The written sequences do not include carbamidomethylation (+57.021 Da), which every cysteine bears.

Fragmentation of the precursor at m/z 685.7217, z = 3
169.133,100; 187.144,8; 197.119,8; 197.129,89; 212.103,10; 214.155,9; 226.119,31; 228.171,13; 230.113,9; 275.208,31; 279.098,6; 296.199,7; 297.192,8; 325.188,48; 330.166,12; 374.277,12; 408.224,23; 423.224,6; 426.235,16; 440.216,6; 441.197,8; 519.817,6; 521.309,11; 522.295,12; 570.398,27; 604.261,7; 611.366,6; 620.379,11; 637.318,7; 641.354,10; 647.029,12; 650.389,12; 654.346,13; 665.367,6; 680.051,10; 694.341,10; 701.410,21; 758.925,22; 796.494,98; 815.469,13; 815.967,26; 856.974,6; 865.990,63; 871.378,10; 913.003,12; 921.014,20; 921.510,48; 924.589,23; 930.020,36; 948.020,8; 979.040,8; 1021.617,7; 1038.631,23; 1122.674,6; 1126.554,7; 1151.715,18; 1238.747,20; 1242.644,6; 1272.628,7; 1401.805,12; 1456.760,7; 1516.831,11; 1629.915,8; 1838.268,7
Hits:
  (+26)-VAQTLDYSLNKPEPVVKK [80%]
  another sequence or form [20%]
Observed mass: 2054.143 Da
Fragment annotation:
169.133,100 [a2+]; 187.144,8 [n/a]; 197.119,8 [n/a]; 197.129,89 [b2+]; 212.103,10 [int QT-H2O]; 214.155,9 [n/a]; 226.119,31 [n/a]; 228.171,13 [int VK]; 230.113,9 [int QT]; 275.208,31 [y2+]; 279.098,6 [int DY]; 296.199,7 [int PVV]; 297.192,8 [a3+]; 325.188,48 [b3+]; 330.166,12 [int TLD]; 374.277,12 [y3+]; 408.224,23 [b4-H2O+]; 423.224,6 [int PEPV]; 426.235,16 [b4+]; 440.216,6 [n/a]; 441.197,8 [n/a]; 519.817,6 [y9++]; 521.309,11 [b5-H2O+]; 522.295,12 [b5-NH3+]; 570.398,27 [y5+]; 604.261,7 [n/a]; 611.366,6 [y11-NH3++]; 620.379,11 [n/a]; 637.318,7 [b6-NH3+]; 641.354,10 [n/a]; 647.029,12 [n/a]; 650.389,12 [int PEPVVK]; 654.346,13 [b6+]; 665.367,6 [n/a]; 680.051,10 [precursor-NH3+++]; 694.341,10 [n/a]; 701.410,21 [y12++]; 758.925,22 [y13++]; 796.494,98 [y7+]; 815.469,13 [y14++]; 815.967,26 [n/a]; 856.974,6 [n/a]; 865.990,63 [y15++]; 871.378,10 [n/a]; 913.003,12 [n/a]; 921.014,20 [y16-H2O++]; 921.510,48 [y16-NH3++]; 924.589,23 [y8+]; 930.020,36 [y16++]; 948.020,8 [n/a]; 979.040,8 [n/a]; 1021.617,7 [n/a]; 1038.631,23 [y9+]; 1122.674,6 [n/a]; 1126.554,7 [n/a]; 1151.715,18 [y10+]; 1238.747,20 [y11+]; 1242.644,6 [b11-NH3+]; 1272.628,7 [n/a]; 1401.805,12 [y12+]; 1456.760,7 [n/a]; 1516.831,11 [y13+]; 1629.915,8 [y14+]; 1838.268,7 [n/a]

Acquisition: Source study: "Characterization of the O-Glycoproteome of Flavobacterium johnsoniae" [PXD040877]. The sample originates from Flavobacterium johnsoniae UW101. Recorded for this sample: strain: UW101; extract: SDS-PAGE gel bands, trypsin digest. The digesting enzyme was trypsin. Recorded on Orbitrap Fusion Lumos.